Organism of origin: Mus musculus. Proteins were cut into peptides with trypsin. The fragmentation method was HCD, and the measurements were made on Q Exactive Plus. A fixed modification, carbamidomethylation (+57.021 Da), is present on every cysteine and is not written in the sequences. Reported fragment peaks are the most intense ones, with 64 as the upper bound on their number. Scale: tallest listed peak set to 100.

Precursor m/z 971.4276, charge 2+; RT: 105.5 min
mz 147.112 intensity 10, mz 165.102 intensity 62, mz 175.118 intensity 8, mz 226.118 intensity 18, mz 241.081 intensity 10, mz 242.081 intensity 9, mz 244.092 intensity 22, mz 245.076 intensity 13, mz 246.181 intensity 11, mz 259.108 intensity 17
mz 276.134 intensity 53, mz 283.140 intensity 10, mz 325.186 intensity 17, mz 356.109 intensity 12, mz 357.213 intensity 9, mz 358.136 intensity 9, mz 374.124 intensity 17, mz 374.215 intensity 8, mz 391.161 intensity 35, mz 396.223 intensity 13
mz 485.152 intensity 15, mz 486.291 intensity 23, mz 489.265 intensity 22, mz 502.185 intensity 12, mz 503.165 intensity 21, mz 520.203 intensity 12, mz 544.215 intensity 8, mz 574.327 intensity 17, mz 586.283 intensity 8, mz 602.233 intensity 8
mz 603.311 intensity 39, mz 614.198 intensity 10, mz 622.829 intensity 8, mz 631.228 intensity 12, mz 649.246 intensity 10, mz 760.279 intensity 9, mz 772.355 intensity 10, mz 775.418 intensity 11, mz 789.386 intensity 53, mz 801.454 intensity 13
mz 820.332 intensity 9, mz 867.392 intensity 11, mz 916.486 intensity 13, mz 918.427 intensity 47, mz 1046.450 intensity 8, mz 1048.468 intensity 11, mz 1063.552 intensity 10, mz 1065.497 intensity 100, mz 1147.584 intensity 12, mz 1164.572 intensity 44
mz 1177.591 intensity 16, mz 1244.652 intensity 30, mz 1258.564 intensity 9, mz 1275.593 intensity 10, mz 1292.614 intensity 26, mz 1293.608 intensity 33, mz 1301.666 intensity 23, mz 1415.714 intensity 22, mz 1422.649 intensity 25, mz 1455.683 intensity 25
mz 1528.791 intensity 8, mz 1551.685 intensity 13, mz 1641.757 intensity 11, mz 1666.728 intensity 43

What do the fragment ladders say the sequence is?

The 2+ precursor at m/z 971.4276 corresponds to a neutral mass of 1940.841 Da.

Reading from the C-terminal end, the y series starts at water plus a proton (19.018):
y1 147.112: +128.094 = K
y2 246.181: +99.069 = V
y4 489.265: +243.084 = tentatively D + Q, or E + N, or G + W, order unknown
y5 603.311: +114.046 = N
y6 789.386: +186.075 = W
y7 918.427: +129.041 = E
y8 1065.497: +147.070 = F
y9 1164.572: +99.075 = V
y10 1293.608: +129.036 = E
y11 1422.649: +129.041 = E
y12 1551.685: +129.036 = E
y13 1666.728: +115.043 = D
From the final y ion to the full peptide (MH+): 275.12 = tentatively F + Q, or K + M(+15.99), order unknown

Reading the b ions from the N-terminus, with a proton (1.007) as the start:
b2 276.134: +275.127 = tentatively F + Q, or K + M(+15.99), order unknown
b3 391.161: +115.027 = D
b4 520.203: +129.042 = E
b5 649.246: +129.043 = E

Putting the steps together: <gap 275.127>DEEEVFEWN<gap 243.084>VK. This is not a full sequence.

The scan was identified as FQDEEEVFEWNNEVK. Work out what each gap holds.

275.127 = FQ (calculated 275.127)
243.084 = NE (calculated 243.086)
Peptide mass: 1940.843 Da (calculated).

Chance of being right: 99%
Fragment matches:
y1	147.112
QD internal	244.092
DE internal	245.076
y2	246.181
b2-NH3	259.108
b2	276.134
y3-H2O	357.213
NNE internal	358.136
b3	391.161
y4	489.265
DEEE internal	503.165
b4	520.203
EWNN internal	544.215
y5-NH3	586.283
y5	603.311
b5-H2O	631.228
b5	649.246
b6-H2O	760.279
y6-NH3	772.355
y6	789.386
y7	918.427
y8-NH3	1048.468
y8	1065.497
y9	1164.572
y10-H2O	1275.593
y10	1293.608
y11	1422.649
y12	1551.685
y13	1666.728
Probably co-isolated: TSIDAYDNFDNISLAQR (2+), giving y1 175.118, y3 374.215, y5 574.327, y7 801.454, y8 916.486, y9 1063.552, y10 1177.591, y11 1292.614, y12 1455.683